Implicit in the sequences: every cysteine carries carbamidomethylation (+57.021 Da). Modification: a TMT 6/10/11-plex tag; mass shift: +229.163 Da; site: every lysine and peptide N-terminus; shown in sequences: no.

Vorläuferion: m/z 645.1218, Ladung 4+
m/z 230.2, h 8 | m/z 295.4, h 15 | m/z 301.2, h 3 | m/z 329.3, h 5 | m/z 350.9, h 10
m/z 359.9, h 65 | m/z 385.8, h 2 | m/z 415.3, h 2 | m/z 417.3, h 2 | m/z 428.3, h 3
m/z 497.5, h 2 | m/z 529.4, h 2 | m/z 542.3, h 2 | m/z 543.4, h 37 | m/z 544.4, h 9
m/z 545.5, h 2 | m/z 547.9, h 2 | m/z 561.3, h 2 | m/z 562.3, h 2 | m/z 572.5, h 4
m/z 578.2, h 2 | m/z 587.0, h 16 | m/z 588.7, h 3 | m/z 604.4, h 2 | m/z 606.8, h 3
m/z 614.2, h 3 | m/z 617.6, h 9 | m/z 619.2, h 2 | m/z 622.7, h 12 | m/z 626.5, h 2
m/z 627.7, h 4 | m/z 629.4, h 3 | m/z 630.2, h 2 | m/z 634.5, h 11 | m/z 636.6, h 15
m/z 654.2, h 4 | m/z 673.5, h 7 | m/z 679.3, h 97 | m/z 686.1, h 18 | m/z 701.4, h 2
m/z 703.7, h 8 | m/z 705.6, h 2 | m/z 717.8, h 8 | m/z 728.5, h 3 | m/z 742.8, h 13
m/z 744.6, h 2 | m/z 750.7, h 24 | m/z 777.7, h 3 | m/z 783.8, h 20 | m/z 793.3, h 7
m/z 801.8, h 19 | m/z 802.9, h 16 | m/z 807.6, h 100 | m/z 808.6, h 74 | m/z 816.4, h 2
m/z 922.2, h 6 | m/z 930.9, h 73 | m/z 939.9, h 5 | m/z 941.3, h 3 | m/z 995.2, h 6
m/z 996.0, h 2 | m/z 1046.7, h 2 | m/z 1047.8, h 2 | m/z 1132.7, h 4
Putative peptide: VVDANSKVVITCDEGKR (99%)
PTMs: only the fixed ones | Chemical formula: C102[13C]12H196N27[15N]3O34S | Monoisotopic mass: 2576.4565 Da | Backbone bonds with an ion: 14 of 16 | Taxon: Saccharomyces cerevisiae | Measured neutral mass: 2576.458 Da | Residues whose order the peaks leave open: S6-K7, G15-K16
Labelled peaks: [(295.4, "y3++"), (359.9, "y4++"), (417.3, "y5++"), (497.5, "y6++"), (604.4, "y8++"), (703.7, "y10++"), (617.6, "y12+++"), (679.3, "y14+++"), (750.7, "y16+++"), (329.3, "b1"), (428.3, "b2"), (543.4, "b3"), (614.2, "b4"), (728.5, "b5"), (587.0, "b7++"), (636.6, "b8++"), (686.1, "b9++"), (742.8, "b10++"), (930.9, "b13++"), (995.2, "b14++"), (801.8, "b16+++"), (301.2, "a1"), (544.4, "b3 iso1")]

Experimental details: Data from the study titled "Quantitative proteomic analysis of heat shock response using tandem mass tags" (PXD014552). The sample was sourced from Saccharomyces cerevisiae. Yeast proteome changes during the heat shock response were quantified with TMT 2-plex labelling to assess the precision of peptide-level quantitation using multinotch MS3. Each labelled mix combines two conditions, was fractionated by basic-pH reversed-phase chromatography, and was analysed as a series of fractions; three such experiments were run. Fragment m/z values are accurate only to about 0.5.